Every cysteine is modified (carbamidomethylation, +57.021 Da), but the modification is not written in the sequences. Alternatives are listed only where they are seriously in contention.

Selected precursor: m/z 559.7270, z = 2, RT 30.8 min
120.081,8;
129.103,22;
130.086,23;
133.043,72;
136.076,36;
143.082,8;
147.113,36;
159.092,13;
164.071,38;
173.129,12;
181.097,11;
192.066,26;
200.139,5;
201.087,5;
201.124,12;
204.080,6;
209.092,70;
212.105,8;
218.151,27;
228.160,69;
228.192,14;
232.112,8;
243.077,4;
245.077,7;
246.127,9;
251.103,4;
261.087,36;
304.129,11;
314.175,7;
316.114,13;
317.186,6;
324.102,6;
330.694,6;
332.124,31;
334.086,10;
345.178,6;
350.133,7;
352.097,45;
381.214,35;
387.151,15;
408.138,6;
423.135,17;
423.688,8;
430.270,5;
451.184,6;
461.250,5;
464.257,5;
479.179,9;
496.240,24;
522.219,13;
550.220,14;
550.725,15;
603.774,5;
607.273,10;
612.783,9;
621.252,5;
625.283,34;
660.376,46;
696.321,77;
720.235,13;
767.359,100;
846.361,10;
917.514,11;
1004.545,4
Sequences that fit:
  [Formyl]-YCAAEDYAK	probable, 90%
Modifications: formylation on the N-terminus | Calculated monoisotopic mass: 1117.4386 Da | Precursor error: +0.7 ppm | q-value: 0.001 | Protein match: Fibronectin type-II domain-containing protein (LOC100070087, A0A3Q2HNU3) | Location: 80-88 | Taxon: Equus caballus | Residues whose order the peaks leave open: none
Fragment matches:
  129.103 y1-H2O
  130.086 y1-NH3
  133.043 imm C(cam)
  136.076 imm Y
  143.082 int AA
  147.113 y1
  164.071 a1
  192.066 b1
  200.139 y2-H2O
  201.087 int AE
  201.124 y2-NH3
  218.151 y2
  245.077 int ED
  316.114 int AED
  324.102 a2
  334.086 b2-H2O
  350.133 int DYA
  352.097 b2
  381.214 y3
  387.151 int AAED
  408.138 int EDY
  423.135 b3
  479.179 int AEDY
  496.240 y4
  550.725 p-H2O^2
  607.273 y5-H2O
  625.283 y5
  696.321 y6
  720.235 b6-H2O
  767.359 y7

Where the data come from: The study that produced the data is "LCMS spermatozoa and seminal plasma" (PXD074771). The sample material stems from Equus caballus. Conditions of this sample: material: seminal plasma. Proteins were proteolysed with trypsin. Instrument = Q Exactive HF; fragmentation = HCD.